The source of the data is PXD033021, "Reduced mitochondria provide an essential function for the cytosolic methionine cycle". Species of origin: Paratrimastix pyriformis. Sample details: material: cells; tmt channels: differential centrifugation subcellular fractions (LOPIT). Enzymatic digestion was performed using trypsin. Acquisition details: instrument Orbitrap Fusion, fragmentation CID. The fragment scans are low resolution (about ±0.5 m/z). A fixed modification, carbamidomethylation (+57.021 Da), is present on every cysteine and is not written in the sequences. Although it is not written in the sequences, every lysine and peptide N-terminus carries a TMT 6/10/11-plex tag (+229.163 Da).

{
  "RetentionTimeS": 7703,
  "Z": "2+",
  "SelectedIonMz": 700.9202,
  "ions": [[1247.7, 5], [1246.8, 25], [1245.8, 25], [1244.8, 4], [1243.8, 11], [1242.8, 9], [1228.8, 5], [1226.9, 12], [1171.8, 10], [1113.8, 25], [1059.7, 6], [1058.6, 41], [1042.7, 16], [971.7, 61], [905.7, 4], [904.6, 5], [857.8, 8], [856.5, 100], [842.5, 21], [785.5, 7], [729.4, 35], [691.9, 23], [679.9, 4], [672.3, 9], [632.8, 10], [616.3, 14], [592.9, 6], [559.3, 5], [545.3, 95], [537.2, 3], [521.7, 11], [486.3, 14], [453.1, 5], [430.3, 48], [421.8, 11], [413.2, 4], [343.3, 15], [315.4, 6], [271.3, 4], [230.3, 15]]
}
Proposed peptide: LSDALLEAAIR
Confidence: confident
PTMs: only the fixed ones | Formula: C59[13C]4H110N15[15N]O19 | Precursor error: +1.5 ppm | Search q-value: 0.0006 | Taxon: Paratrimastix pyriformis | Measured neutral mass: 1399.826 Da
Peak annotations:
m/z 856.5: y8
m/z 545.3: b3
m/z 971.7: y9
m/z 430.3: y4 or b2
m/z 1058.6: y10
m/z 729.4: b5
m/z 691.9: precursor-H2O²⁺
m/z 842.5: b6
m/z 1042.7: b8
m/z 343.3: b1
m/z 616.3: b4
m/z 486.3: y9²⁺
m/z 672.3: y6
m/z 785.5: y7
m/z 315.4: a1
m/z 1059.7: y10 M+1
m/z 559.3: y5